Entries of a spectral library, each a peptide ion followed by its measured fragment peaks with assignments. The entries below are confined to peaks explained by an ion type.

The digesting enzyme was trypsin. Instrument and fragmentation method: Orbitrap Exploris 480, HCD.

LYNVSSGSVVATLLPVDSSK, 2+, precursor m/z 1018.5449
(129.102 : 6) <y1-H2O>
(136.076 : 4) <immonium Y>
(147.113 : 4) <y1>
(186.123 : 12) <internal NV-CO>
(214.118 : 8) <internal NV>
(249.160 : 13) <a2>
(277.154 : 15) <b2>
(278.113 : 7) <internal YN>
(301.150 : 4) <internal NVS>
(321.176 : 5) <y3>
(377.182 : 5) <internal YNV>
(391.197 : 49) <b3>
(436.203 : 8) <y4>
(462.271 : 15) <a4>
(490.266 : 12) <b4>
(577.300 : 7) <b5>
(614.315 : 6) <y6-H2O>
(632.324 : 100) <y6>
(646.319 : 5) <b6-H2O>
(745.407 : 24) <y7>
(858.491 : 12) <y8>
(889.439 : 9) <b9-H2O>
(907.458 : 6) <b9>
(959.538 : 24) <y9>
(1006.522 : 5) <b10>
(1010.030 : 14) <p-NH3²⁺>
(1030.576 : 29) <y10>
(1129.646 : 39) <y11>
(1228.718 : 13) <y12>
(1315.747 : 8) <y13>
(1372.770 : 15) <y14>
(1459.804 : 18) <y15>
(1528.820 : 4) <y16-H2O>
(1546.830 : 33) <y16>
(1645.912 : 6) <y17>
Est. probability: 99%

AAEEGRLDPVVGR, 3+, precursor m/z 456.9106
(102.055 : 16) <immonium E>
(115.087 : 63) <a2>
(143.081 : 44) <b2>
(175.119 : 11) <y1>
(232.141 : 6) <y2>
(264.169 : 11) <y5²⁺>
(272.124 : 4) <b3>
(331.208 : 16) <y3>
(430.276 : 6) <y4>
(442.242 : 8) <internal GRLD>
(484.785 : 26) <y9²⁺>
(527.330 : 58) <y5>
(540.303 : 7) <y10-H2O²⁺>
(549.309 : 50) <y10²⁺>
(604.819 : 10) <y11-H2O²⁺>
(613.828 : 100) <y11²⁺>
(649.349 : 32) <y12²⁺>
(842.408 : 8) <b8>
Est. probability: 99%